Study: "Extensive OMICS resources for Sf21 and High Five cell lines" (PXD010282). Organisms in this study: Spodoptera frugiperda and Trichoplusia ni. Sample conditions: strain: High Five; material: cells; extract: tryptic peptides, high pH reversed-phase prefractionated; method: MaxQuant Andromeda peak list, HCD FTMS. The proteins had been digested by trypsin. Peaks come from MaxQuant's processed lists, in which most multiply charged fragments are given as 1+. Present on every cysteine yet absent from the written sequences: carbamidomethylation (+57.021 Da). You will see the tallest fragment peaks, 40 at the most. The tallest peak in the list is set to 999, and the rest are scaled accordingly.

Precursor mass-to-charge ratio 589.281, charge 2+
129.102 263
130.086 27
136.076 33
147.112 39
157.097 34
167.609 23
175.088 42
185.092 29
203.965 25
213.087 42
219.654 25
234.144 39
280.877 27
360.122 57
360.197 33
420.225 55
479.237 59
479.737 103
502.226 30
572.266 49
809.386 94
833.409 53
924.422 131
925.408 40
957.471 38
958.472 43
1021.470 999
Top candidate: GVPDM(+15.99)IEWSK, probability 99%
Modifications: oxidation on M5 | Formula: C52H80N12O17S | Bond coverage: 6 of 9 | Species: Trichoplusia ni | Stretches of unproven order: G1-V2, M5-E7
Explained peaks:
129.102,a2
130.086,y1-NH3
147.112,y1
157.097,b2
185.092,internal-PD-CO
213.087,internal-PD
234.144,y2
360.122,internal-PDM(+15.99)
420.225,y3
502.226,y8-H2O(2+)
809.386,y6
924.422,y7
957.471,y8-CH4SO
958.472,y8-CH4SO iso1
1021.470,y8